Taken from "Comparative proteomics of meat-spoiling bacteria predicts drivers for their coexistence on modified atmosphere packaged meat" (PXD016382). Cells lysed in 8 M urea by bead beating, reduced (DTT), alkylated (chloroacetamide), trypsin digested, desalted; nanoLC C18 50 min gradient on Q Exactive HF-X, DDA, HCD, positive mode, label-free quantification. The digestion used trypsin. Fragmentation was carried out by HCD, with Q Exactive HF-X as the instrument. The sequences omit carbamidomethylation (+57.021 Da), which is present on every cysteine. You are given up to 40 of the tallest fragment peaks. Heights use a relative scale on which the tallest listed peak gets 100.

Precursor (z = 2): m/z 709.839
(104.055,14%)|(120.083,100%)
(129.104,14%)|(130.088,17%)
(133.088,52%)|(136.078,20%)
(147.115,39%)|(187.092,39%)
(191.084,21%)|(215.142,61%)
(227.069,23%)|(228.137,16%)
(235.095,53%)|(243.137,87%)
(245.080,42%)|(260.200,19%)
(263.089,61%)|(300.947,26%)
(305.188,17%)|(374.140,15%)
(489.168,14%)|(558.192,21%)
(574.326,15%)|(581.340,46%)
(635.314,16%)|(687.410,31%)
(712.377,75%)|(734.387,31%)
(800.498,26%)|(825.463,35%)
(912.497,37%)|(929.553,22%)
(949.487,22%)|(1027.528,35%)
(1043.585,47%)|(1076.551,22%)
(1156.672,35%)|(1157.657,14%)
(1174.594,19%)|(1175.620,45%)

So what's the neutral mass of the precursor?
M = (m/z − 1.00728) × 2 = 1417.663 Da.

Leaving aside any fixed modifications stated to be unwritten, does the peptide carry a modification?
No modifications to list.

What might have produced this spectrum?
EDFDSLMSSFIK 99%

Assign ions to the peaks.
imm. M 104.055; imm. F 120.083; y1-H2O 129.104; y1-NH3 130.088; y1 147.115; b2-H2O 227.069; b2 245.080; y2 260.200; b3-H2O 374.140; b4-H2O 489.168; y5 581.340; y6 712.377; y7 825.463; y8 912.497; y9 1027.528; y10 1174.594

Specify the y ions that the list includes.
y1, y2, y5, y6, y7, y8, y9 and y10.

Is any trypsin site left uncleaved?
No, none.